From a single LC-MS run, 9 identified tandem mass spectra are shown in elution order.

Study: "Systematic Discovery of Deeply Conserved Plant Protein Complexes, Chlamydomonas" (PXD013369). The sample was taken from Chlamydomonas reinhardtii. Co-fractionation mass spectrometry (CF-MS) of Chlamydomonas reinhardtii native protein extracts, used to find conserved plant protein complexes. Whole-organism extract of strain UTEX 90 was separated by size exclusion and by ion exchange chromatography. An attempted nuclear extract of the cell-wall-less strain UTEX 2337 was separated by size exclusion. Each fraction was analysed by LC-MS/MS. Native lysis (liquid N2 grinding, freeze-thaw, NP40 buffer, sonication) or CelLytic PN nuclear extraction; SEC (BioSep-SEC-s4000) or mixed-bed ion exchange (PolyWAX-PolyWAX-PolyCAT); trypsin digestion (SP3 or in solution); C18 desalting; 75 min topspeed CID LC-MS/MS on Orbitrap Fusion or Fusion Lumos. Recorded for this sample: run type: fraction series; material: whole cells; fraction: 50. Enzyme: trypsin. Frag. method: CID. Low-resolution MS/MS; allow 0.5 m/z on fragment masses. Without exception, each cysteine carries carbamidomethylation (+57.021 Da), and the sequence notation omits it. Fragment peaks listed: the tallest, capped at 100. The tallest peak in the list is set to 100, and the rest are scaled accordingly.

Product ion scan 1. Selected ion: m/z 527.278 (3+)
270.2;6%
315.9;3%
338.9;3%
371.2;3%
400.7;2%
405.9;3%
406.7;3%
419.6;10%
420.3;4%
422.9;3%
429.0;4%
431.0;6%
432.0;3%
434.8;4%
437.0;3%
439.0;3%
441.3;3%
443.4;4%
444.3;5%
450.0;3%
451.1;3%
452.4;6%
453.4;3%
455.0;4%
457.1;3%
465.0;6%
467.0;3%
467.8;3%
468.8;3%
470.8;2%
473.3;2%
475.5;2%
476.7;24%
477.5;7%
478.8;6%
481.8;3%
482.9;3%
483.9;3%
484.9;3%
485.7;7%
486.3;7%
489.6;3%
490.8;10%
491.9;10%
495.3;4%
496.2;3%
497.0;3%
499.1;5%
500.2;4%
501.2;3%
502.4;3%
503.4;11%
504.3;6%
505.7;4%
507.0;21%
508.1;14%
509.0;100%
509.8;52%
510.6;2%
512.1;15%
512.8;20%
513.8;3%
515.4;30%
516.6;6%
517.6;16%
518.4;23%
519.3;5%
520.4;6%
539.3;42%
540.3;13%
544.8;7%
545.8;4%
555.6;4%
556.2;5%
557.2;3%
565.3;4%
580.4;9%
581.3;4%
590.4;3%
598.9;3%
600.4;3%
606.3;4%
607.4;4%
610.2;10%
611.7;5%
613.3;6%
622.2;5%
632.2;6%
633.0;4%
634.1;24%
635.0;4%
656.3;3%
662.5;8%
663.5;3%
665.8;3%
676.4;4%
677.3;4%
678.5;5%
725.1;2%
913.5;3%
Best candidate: KGGENAGPSTAAPAPVR (strong, 95%)
Chemical formula: C66H110N22O23
Residues whose order the peaks leave open: K1-N5, A6-A11, P13-A14, P15-R17
Peak assignments: y3 371.2 | b11-H2O^2 476.7 | b5 486.3 | y11-H2O^2 503.4 | y11^2 or b12-H2O^2 512.1 | y5 539.3 | y6 610.2

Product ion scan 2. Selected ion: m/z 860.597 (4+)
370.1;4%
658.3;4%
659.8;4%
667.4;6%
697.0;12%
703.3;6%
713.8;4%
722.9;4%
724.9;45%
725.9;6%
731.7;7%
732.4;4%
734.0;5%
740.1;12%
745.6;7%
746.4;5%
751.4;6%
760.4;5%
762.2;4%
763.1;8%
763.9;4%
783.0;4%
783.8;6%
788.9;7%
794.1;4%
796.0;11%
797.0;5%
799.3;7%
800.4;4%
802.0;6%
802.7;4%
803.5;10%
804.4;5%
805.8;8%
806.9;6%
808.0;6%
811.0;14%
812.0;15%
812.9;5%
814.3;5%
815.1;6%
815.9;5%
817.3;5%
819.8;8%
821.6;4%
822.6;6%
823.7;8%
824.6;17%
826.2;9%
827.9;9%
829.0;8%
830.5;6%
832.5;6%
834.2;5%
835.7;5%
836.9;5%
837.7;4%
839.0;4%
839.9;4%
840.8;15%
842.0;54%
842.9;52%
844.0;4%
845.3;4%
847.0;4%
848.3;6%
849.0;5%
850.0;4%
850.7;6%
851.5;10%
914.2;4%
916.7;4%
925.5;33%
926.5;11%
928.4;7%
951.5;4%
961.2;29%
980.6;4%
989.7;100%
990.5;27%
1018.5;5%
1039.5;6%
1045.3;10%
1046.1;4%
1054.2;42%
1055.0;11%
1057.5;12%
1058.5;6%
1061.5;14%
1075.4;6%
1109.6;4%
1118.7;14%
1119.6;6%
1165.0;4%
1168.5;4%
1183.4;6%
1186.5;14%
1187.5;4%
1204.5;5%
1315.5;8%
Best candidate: EEEGKEDEEEEEGAEDDEEESKEEEEKPK (very strong, 99%)
Chemical formula: C136H207N33O71
Residues whose order the peaks leave open: E3-D7, E15-D16, D17-K29
Peak assignments: b14^2 796.0 | y13^2 803.5 | b7 817.3 | b15-H2O^2 or b22^3 851.5 | y15^2 925.5 | y16^2 961.2 | y17^2 989.7 | y18^2 1054.2 | b9-H2O 1057.5 | y27^3 1061.5 | b9 1075.4 | y19^2 1118.7 | b10-H2O 1186.5 | b10 1204.5 | b11-H2O 1315.5

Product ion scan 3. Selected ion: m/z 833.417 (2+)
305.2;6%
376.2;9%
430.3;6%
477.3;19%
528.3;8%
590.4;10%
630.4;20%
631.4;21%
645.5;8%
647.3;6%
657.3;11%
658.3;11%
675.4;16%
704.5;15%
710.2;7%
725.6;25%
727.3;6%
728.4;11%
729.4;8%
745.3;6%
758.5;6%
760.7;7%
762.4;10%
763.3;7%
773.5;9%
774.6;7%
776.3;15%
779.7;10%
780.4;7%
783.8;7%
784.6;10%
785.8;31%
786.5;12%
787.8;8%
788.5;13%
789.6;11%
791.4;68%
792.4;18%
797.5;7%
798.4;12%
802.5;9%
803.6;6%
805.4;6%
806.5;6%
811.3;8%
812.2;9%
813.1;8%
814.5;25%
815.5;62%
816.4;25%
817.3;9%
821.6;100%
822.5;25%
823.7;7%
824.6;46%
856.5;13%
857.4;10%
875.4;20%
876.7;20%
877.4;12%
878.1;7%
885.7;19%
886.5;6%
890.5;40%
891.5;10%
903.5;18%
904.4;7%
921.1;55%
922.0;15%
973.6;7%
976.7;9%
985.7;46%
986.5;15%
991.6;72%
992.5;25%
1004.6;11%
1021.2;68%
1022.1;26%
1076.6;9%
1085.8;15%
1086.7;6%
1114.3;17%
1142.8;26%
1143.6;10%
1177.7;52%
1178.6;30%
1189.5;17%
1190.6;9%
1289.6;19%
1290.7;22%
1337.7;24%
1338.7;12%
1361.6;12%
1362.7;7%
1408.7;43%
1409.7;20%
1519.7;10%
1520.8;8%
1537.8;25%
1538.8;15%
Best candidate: KEACWTVSNITAGTK (very strong, 99%)
Chemical formula: C71H116N20O24S
Residues whose order the peaks leave open: G13-T14
Peak assignments: y3 305.2 | y4 376.2 | y5 477.3 | y6 590.4 | a5 647.3 | b5-H2O 657.3 | b5-NH3 658.3 | b5 675.4 | y7 704.5 | b6-H2O 758.5 | y8-H2O 773.5 | b6 776.3 | y8 791.4 | y8 isotope 792.4 | prec-H2O^2 824.6 | b7 875.4 | y9 890.5 | y9 isotope 891.5 | y10-H2O 973.6 | y10 991.6 | y10 isotope 992.5 | b9 1076.6 | y11 1177.7 | y11 isotope 1178.6 | b10 1189.5 | b10 isotope 1190.6 | b11 1290.7 | y12 1337.7 | y12 isotope 1338.7 | b12 1361.6 | b12 isotope 1362.7 | y13 1408.7 | y13 isotope 1409.7 | b14 1519.7 | y14 1537.8 | y14 isotope 1538.8

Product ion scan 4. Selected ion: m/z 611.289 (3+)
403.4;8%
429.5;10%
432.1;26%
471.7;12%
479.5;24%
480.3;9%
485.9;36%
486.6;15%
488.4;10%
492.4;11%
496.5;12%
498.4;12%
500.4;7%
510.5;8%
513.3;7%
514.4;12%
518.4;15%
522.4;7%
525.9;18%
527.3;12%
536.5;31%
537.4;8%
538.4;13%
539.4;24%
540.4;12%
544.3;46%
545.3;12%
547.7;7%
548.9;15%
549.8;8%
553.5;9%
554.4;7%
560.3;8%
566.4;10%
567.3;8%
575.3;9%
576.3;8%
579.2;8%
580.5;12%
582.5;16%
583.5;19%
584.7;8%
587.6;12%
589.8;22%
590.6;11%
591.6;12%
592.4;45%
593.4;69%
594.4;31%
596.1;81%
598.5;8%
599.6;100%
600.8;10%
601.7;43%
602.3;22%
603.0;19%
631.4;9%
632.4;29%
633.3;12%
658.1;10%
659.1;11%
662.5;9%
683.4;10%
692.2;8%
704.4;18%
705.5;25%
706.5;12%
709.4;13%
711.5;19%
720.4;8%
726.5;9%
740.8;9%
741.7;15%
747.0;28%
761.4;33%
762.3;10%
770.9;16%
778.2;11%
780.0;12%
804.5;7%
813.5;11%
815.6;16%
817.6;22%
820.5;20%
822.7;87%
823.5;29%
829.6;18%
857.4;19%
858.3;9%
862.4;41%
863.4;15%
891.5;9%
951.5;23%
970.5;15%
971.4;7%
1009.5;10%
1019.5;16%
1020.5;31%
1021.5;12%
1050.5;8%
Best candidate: ERLPDDMLTENDEVR (very strong, 99%)
Chemical formula: C74H122N22O30S
Residues whose order the peaks leave open: E1-D6
Peak assignments: y3 403.4 | b8^2 485.9 | y8^2 488.4 | y4 518.4 | b9^2 536.5 | y5 632.4 | y5 isotope 633.3 | b11^2 658.1 | b6 726.5 | y6 761.4 | y6 isotope 762.3 | b13^2 780.0 | b14^2 829.6 | b7 857.4 | b7 isotope 858.3 | y7 862.4 | y7 isotope 863.4 | b8 970.5 | b8 isotope 971.4

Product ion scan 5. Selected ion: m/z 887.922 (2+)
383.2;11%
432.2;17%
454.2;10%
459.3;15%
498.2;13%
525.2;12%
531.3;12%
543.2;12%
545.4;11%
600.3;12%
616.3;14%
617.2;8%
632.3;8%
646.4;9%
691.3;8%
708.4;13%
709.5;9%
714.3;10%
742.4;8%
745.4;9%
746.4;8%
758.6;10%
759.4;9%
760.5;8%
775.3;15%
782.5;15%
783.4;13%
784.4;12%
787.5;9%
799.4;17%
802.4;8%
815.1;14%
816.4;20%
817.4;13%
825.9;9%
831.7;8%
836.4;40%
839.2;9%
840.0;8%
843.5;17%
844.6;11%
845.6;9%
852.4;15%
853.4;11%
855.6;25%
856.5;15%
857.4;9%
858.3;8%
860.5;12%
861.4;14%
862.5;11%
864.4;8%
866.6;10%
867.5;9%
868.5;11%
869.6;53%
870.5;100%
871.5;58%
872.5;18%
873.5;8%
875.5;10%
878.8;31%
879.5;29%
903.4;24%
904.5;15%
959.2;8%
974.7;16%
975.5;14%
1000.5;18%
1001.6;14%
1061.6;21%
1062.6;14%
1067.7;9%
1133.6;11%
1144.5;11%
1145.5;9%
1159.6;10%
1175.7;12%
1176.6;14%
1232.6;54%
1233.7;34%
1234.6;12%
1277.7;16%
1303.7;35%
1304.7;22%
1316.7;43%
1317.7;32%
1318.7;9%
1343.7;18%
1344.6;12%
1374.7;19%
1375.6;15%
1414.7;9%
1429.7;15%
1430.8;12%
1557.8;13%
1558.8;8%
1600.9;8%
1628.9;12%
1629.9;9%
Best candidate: SGGGAAAAGNSASAEALAWR (strong, 90%)
Chemical formula: C73H115N25O27
Residues whose order the peaks leave open: S1-G3, G4-A6, S13-A14
Peak assignments: b6-H2O 383.2 | y3 432.2 | b7-H2O 454.2 | b8-H2O 525.2 | y10^2 531.3 | b8 543.2 | y4 545.4 | b9 600.3 | y5 616.3 | b10 714.3 | y6 745.4 | y17^2 787.5 | y7 or y18^2 816.4 | prec-H2O^2 878.8 | y8 903.4 | y8 isotope 904.5 | y9 974.7 | y10 1061.6 | y10 isotope 1062.6 | b15 1159.6 | y11 1175.7 | y12 1232.6 | y12 isotope 1233.7 | y13 1303.7 | y13 isotope 1304.7 | b17 1343.7 | b17 isotope 1344.6 | y14 1374.7 | y14 isotope 1375.6 | b18 1414.7 | b19 1600.9

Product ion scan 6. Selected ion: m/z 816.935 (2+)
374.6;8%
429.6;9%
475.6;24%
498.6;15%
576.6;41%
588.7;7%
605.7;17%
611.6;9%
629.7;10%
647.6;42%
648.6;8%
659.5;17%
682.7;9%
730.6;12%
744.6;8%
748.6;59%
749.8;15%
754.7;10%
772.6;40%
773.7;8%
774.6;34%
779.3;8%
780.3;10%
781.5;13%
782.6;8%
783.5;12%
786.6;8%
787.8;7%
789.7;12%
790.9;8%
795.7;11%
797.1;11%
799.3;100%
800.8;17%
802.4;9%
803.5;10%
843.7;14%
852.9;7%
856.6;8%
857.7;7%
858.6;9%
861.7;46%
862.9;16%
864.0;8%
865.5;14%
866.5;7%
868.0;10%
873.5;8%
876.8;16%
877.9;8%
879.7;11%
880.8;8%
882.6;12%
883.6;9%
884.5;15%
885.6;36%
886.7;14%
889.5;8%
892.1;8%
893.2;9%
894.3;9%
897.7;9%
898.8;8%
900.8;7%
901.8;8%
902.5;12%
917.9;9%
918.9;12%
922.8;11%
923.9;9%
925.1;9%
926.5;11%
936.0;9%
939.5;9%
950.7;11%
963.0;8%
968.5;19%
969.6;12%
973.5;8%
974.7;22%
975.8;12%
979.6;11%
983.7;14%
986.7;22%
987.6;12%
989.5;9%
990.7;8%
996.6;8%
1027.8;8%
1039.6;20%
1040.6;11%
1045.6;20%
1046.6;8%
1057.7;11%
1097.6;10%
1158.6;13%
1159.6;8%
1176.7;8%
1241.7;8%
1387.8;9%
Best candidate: LDDLMALLTATTQAR (very strong, 99%)
Chemical formula: C69H121N19O24S
Residues whose order the peaks leave open: L1-A6, T12-R15
Peak assignments: y4 475.6 | y5 576.6 | y6 647.6 | y6 isotope 648.6 | b6 659.5 | y7-H2O 730.6 | a7 744.6 | y7 748.6 | y7 isotope 749.8 | b7-H2O 754.7 | b7 772.6 | b7 isotope 773.7 | y8-H2O 843.7 | y8 861.7 | y8 isotope 862.9 | b8 885.6 | b8 isotope 886.7 | y9 974.7 | y9 isotope 975.8 | b9 986.7 | b9 isotope 987.6 | y10-H2O 1027.8

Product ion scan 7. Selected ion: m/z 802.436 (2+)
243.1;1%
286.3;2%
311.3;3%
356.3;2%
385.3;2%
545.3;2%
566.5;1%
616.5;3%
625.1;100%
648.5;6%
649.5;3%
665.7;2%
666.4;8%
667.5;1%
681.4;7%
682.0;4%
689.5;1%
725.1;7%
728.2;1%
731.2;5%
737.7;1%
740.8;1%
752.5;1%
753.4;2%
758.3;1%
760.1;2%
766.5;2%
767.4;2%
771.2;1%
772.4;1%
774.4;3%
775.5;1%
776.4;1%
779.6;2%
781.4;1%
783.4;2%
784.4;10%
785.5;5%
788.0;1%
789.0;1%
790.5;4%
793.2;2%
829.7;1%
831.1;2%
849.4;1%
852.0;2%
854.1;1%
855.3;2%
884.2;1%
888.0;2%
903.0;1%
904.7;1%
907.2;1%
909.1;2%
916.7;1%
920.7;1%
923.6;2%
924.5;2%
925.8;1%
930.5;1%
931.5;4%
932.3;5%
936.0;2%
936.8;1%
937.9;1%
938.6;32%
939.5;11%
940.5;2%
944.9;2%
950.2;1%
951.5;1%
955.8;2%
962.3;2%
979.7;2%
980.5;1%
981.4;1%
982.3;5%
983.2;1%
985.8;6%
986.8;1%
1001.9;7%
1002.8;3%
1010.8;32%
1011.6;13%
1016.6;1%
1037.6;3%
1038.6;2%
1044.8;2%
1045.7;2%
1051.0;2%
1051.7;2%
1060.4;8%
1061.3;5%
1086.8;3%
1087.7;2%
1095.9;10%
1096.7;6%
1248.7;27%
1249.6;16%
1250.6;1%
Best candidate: ELIPNVPFQMLFR (very strong, 99%)
Chemical formula: C76H118N18O18S
Residues whose order the peaks leave open: E1-L2, P4-N5, P7-R13
Peak assignments: b3 356.3 | y10^2 625.1 | b6-H2O 648.5 | b6 666.4 | b6 isotope 667.5 | y11^2 681.4 | y7 938.6 | y7 isotope 939.5 | y8 1037.6 | y10 1248.7 | y10 isotope 1249.6

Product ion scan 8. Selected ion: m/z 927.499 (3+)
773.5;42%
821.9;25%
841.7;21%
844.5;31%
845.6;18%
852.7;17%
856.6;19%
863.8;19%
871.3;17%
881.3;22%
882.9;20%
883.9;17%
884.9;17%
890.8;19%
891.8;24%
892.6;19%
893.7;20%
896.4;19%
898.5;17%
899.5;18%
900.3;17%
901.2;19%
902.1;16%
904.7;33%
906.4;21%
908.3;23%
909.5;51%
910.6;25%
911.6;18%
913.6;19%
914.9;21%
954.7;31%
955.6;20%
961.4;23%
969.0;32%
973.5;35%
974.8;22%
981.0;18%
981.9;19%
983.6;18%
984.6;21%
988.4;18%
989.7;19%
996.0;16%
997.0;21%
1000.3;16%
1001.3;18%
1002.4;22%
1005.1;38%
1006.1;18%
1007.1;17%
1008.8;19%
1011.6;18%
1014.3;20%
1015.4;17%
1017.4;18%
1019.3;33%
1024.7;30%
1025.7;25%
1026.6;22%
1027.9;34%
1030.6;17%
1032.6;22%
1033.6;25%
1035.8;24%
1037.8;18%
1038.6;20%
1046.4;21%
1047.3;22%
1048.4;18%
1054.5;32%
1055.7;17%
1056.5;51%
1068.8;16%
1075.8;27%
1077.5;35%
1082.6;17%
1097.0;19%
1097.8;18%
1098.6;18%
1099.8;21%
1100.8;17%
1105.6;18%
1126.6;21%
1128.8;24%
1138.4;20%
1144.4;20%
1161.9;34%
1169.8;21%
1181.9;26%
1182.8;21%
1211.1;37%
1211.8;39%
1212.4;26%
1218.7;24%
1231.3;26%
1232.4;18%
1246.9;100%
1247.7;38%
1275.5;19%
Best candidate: LYNHVDLVLLLGIVNMEAGQEVAGGR (strong, 90%)
Chemical formula: C123H202N34O37S
Residues whose order the peaks leave open: L1-V14, N15-M16, G19-E21, G25-R26
Peak assignments: y8 773.5 | y9 844.5 | y9 isotope 845.6 | b16^2 904.7 | b8 or y19-H2O^2 954.7 | b17^2 969.0 | y10 973.5 | b21^2 1161.9 | b22^2 1211.1 | y12 1218.7 | b23^2 1246.9 | b24^2 1275.5

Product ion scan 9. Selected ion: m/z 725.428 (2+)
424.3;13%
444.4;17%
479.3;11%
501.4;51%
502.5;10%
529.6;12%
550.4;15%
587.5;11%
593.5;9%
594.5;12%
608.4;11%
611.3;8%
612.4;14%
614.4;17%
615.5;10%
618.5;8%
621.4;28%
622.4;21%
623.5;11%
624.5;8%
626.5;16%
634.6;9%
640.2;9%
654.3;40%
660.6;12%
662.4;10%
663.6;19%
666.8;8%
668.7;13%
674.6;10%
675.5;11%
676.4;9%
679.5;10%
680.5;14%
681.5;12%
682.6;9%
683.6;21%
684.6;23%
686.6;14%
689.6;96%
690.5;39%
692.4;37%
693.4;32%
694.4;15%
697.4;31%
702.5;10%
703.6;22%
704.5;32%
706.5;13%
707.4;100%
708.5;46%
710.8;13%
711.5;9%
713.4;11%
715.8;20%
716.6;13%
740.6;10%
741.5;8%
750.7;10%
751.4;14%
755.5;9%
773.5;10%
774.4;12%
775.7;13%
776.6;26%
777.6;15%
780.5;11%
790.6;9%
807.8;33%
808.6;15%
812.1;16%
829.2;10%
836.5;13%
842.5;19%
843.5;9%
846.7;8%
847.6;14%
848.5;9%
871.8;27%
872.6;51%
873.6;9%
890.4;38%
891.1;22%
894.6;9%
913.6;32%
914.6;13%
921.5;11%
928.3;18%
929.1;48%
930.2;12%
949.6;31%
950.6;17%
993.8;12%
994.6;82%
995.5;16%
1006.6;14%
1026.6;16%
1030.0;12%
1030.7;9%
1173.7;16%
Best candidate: YLFIADLLGGLVR (strong, 90%)
Chemical formula: C70H112N16O17
Residues whose order the peaks leave open: Y1-L2, D6-L7, G10-R13
Peak assignments: b3 424.3 | y4 444.4 | y5 501.4 | y5 isotope 502.5 | b5 608.4 | y6 614.4 | b7 836.5 | y8 842.5 | y8 isotope 843.5 | y9 913.6 | y9 isotope 914.6 | b8 949.6 | b8 isotope 950.6 | b9 1006.6 | y10 1026.6 | y11 1173.7